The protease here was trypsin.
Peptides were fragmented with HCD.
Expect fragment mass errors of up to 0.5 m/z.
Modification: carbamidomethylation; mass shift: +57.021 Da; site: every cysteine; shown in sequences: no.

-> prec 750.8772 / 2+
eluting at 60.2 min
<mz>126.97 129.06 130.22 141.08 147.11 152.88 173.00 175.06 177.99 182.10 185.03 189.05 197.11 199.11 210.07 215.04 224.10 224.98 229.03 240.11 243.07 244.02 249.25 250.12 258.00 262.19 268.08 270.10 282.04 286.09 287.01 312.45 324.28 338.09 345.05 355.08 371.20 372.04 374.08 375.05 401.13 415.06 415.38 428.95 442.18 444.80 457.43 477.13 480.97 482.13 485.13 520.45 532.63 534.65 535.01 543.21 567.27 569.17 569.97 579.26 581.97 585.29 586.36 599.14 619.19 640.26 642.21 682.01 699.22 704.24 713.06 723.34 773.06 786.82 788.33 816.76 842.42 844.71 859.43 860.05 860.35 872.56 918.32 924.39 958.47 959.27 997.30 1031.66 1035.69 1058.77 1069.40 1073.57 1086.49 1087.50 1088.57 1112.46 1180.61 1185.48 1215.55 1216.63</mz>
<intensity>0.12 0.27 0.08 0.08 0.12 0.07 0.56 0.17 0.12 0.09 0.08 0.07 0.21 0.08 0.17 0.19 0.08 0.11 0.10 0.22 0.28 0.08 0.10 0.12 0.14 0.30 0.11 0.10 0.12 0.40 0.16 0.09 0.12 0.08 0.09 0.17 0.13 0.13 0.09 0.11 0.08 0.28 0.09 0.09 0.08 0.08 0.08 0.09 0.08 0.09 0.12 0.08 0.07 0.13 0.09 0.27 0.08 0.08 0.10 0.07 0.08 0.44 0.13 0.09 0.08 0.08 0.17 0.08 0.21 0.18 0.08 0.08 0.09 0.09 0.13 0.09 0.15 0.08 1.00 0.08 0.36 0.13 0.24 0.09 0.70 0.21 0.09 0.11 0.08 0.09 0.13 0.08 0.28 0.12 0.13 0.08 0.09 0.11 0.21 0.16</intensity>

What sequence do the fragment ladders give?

Precursor (2+) at m/z 750.8772: neutral mass 1499.740 Da.

Take water plus a proton (19.018) as the start and read the y series from the C-terminus:
y1 175.06: +156.04 = R
y2 262.19: +87.13 = S
y3 375.05: +112.86 = L/I
y5 585.29: +210.24 = perhaps L/I + P (order unknown)
y6 699.22: +113.93 = N
y7 859.43: +160.21 = C(+57.02)
y8 958.47: +99.04 = V
y9 1086.49: +128.02 = K/Q
y10 1215.55: +129.06 = E
Subtracting the last y ion from MH+: 285.20 = perhaps E + R, or V + W (order unknown)

b series, reading in from the N-terminus, initial value a proton (1.007):
b(n) 173.00: +171.99 = perhaps A + T, or D + G (order unknown)
b(n) 286.09: +113.09 = L/I
b(n) 415.06: +128.97 = E
b(n) 543.21: +128.15 = K/Q
b(n) 642.21: +99.00 = V

So far the sequence reads <171.99>LE(K/Q)VCN<210.24>LSR, with masses in place of the unread parts. L = Leu or Ile.

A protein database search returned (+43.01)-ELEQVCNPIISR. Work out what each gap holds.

171.99: (+43.01)-E, 172.048 by calculation
210.24: PI, 210.137 by calculation
Whole peptide: calculated 1499.740 Da, measured 1499.740.

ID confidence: 0.90
Fragment annotation: {"173.00": "b1", "175.06": "y1", "258.00": "a2", "262.19": "y2", "268.08": "b2-H2O", "286.09": "b2", "375.05": "y3", "415.06": "b3", "543.21": "b4", "567.27": "y5-H2O", "585.29": "y5", "586.36": "y5 isotope", "642.21": "b5", "699.22": "y6", "859.43": "y7", "958.47": "y8", "1086.49": "y9", "1087.50": "y9 isotope", "1215.55": "y10", "1216.63": "y10 isotope"}